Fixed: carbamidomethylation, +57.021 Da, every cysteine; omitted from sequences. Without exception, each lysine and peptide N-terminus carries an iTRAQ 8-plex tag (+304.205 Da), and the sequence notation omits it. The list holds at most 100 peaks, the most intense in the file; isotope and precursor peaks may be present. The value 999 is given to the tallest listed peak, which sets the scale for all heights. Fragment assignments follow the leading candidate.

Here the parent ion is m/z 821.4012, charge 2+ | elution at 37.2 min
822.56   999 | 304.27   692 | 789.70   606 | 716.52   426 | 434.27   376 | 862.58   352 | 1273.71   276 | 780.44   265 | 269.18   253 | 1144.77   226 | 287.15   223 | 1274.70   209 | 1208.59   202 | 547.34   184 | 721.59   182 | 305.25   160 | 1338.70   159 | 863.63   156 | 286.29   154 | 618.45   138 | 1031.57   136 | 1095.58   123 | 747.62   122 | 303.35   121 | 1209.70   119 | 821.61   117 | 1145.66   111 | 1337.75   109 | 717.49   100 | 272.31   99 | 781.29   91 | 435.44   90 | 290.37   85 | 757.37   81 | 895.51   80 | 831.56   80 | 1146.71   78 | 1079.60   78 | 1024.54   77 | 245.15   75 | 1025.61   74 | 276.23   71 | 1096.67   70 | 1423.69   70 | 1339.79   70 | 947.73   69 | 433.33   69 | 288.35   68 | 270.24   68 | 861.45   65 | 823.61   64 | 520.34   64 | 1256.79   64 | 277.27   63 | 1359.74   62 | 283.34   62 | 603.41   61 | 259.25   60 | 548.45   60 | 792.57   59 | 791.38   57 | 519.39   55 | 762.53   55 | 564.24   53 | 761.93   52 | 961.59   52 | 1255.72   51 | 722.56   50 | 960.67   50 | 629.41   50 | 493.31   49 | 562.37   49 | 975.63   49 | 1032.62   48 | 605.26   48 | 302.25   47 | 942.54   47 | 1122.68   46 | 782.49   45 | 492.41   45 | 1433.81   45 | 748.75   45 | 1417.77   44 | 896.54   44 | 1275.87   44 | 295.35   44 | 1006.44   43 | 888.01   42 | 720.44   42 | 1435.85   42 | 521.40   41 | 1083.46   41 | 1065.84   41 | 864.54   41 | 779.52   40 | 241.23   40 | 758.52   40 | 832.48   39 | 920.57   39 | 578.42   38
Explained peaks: y2-H2O = 286.29; y2 = 304.27; y3 = 433.33; b1 = 434.27; b1 13C = 435.44; a2 = 519.39; y4 = 520.34; b2 = 547.34; b3 = 618.45; b4 = 747.62; b4 13C = 748.75; y6-H2O = 762.53; y6 = 780.44; y6 13C = 781.29; b5 = 862.58; b5 13C = 863.63; y7 = 895.51; y7 13C = 896.54; b6 = 975.63; y8-H2O = 1006.44; y8 = 1024.54; y9 = 1095.58; y9 13C = 1096.67; b7 = 1122.68; y10 = 1208.59; b9 = 1338.70; b9 13C = 1339.79
Candidates, best first: {"ELAEDIM(ox)SEER": "very strong, 99%"}
PTMs: oxidation on M7
Monoisotopic mass: 1640.7870 Da
Error: +0.5 ppm
Backbone bonds with an ion: 9 of 10
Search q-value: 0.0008
Protein: Tetratricopeptide repeat protein 19, mitochondrial (Ttc19, D4A6D7)
Location: 209-219
Neutral mass: 1640.788 Da
Order not fixed by the main ion series: E10-R11

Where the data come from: Sample species: Rattus rattus. The sample: material: INS-1E insulinoma cells; strain: INS-1E. The proteins had been digested by trypsin. Acquisition details: instrument LTQ Orbitrap Velos, fragmentation CID. Fragment m/z values are accurate only to about 0.5.